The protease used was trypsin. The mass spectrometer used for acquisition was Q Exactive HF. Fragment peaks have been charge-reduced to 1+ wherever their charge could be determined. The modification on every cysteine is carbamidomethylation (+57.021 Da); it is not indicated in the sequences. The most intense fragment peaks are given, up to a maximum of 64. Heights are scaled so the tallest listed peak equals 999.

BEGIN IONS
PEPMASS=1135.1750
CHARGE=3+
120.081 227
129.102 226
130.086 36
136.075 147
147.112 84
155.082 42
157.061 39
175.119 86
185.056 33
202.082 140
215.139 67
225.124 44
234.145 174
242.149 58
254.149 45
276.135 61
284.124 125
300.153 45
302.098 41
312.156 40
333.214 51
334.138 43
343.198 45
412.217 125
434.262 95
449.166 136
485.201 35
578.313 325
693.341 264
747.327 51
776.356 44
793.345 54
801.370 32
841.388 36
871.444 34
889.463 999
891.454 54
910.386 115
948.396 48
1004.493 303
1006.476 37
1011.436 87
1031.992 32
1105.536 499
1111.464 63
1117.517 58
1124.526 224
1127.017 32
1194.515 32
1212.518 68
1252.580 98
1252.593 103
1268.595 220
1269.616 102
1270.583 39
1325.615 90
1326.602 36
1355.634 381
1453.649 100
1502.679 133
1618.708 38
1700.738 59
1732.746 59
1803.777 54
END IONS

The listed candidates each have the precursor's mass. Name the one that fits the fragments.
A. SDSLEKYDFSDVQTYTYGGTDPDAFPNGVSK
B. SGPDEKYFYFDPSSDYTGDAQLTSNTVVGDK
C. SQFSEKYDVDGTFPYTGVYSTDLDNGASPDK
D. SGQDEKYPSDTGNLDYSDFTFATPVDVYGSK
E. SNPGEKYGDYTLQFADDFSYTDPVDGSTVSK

Option: E; peptide: SNPGEKYGDYTLQFADDFSYTDPVDGSTVSK.

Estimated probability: 99%
Peak assignments: 120.081: immonium F | 129.102: y1-H2O | 130.086: y1-NH3 | 136.075: immonium Y | 147.112: y1 | 155.082: internal-PG | 185.056: b2-NH3 | 202.082: b2 | 215.139: internal-TL | 234.145: y2 | 242.149: internal-LQ | 276.135: internal-QF | 284.124: internal-PGE | 302.098: internal-ADD | 312.156: internal-DPV | 333.214: y3 | 334.138: internal-FAD | 343.198: internal-TLQ | 412.217: internal-PGEK | 434.262: y4 | 449.166: internal-FADD | 485.201: b5 | 578.313: y6 | 693.341: y7 | 776.356: b7 | 871.444: y9-H2O | 889.463: y9 | 948.396: b9 | 1004.493: y10 | 1105.536: y11 | 1111.464: b10 | 1194.515: b11-H2O | 1212.518: b11 | 1268.595: y12 | 1325.615: b12 | 1355.634: y13 | 1453.649: b13 | 1502.679: y14 | 1732.746: y16 | 1803.777: y17